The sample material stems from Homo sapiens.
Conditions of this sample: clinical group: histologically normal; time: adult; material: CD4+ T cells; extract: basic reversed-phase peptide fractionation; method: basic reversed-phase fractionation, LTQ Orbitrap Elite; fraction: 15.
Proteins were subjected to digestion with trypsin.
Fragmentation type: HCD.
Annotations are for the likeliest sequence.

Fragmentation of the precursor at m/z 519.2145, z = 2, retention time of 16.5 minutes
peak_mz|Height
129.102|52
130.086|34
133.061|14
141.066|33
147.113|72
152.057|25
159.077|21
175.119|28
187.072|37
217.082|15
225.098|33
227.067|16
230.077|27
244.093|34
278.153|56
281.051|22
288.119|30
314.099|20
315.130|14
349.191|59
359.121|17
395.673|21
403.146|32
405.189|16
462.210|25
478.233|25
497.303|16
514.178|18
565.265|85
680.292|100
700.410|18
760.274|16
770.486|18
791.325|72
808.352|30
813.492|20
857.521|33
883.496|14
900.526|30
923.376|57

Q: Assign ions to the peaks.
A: 147.113 -> y1, 278.153 -> y2, 349.191 -> y3, 478.233 -> y4, 565.265 -> y5, 680.292 -> y6, 808.352 -> y7, 923.376 -> y8, 230.077 -> b2, 760.274 -> b7, 129.102 -> y1-H2O, 130.086 -> y1-NH3, 791.325 -> y7-NH3, 395.673 -> y7-H2O²⁺, 217.082 -> int. SE, 244.093 -> int. DQ, 288.119 -> int. SEA, 359.121 -> int. DQD, 403.146 -> int. DSEA

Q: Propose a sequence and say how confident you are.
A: [Carbamyl]-ADQDSEAMK
Conf.: very strong, 99%
Lower-ranked matches: none in contention

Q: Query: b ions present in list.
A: b2 and b7.

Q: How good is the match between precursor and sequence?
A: The error is +1.3 ppm, given a calculated m/z of 519.2138.

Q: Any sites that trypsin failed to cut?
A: Missed cleavages: none.